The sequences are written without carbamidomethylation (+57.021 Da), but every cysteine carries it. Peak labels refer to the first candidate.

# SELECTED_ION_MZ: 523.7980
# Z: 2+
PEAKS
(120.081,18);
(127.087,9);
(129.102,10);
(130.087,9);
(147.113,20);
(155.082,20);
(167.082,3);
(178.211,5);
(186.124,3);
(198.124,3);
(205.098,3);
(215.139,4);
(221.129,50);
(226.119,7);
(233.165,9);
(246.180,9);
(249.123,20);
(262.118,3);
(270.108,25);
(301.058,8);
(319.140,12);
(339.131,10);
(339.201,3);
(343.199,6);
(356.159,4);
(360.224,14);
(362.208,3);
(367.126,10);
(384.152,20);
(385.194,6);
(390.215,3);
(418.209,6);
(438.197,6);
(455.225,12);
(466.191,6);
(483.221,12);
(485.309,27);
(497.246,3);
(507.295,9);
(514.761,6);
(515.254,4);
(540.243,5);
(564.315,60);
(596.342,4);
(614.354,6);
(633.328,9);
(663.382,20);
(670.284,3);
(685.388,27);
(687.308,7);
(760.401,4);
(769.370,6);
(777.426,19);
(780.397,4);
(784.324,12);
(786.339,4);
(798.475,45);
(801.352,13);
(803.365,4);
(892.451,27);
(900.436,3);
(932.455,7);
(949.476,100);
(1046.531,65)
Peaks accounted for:
y1	147.113
y4	485.309
y5	614.354
y6	685.388
y6(2+)	343.199
y7	798.475
b2	249.123
b3	362.208
y1-H2O	129.102
y1-NH3	130.087
y5-H2O	596.342
a2	221.129
int. PQL	339.201
immonium F	120.081
Top candidate: TFLAEPQLK
How sure: very strong, 99%
Next best: none
Mods: none
Chemical formula: C49H79N11O14
Monoisotopic mass: 1045.5808 Da
Precursor error: +0.6 ppm
Stretches of unproven order: T1-F2, P6-L8

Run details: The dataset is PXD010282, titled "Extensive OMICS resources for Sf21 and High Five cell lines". The study's record names Spodoptera frugiperda and Trichoplusia ni. Sample conditions: strain: High Five; material: cells; extract: tryptic peptides, high pH reversed-phase prefractionated; method: MaxQuant Andromeda peak list, HCD FTMS. Protein digestion was performed with trypsin. Fragment m/z values are singly charged equivalents where a charge could be assigned, and as recorded otherwise.